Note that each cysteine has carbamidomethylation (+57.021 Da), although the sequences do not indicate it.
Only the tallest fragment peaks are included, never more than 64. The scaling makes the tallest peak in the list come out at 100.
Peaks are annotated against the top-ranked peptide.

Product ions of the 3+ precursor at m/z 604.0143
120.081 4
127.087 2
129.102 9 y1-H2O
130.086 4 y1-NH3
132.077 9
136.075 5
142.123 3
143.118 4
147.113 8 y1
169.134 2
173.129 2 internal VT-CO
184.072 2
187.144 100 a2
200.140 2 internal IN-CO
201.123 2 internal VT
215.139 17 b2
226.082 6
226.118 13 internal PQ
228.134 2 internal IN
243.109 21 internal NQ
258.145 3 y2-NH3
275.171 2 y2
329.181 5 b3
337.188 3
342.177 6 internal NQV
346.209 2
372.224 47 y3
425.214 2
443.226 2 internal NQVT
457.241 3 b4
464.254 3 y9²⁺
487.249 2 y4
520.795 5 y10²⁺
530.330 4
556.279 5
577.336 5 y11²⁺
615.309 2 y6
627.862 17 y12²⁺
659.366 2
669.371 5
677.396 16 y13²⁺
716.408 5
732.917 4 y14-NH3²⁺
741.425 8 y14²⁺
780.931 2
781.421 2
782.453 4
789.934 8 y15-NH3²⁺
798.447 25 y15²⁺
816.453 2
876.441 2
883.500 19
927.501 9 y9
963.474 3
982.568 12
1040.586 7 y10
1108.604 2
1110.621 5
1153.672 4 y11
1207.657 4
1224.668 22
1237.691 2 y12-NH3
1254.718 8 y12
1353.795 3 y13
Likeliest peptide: TINQVTLLGRVGADPQK
Assignment confidence: 90%
Explained intensity: 72%
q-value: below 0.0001
From protein: Single-stranded DNA-binding protein, mitochondrial (LOC113508427, A0A7E5X262)
Residues the ladder does not order: T1-I2, G9-V11, G12-A13

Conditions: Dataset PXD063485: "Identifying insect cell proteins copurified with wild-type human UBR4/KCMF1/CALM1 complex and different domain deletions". The sample under study is from Trichoplusia ni. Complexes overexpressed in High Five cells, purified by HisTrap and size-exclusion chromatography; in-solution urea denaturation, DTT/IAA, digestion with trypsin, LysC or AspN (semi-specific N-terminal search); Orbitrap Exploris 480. Experimental condition: strain: High Five cells; material: purified recombinant human UBR4/KCMF1/CALM1 complex with copurified insect proteins; extract: HisTrap affinity and size-exclusion purification. Proteolysis: trypsin. Spectra from Orbitrap Exploris 480, fragmentation method HCD.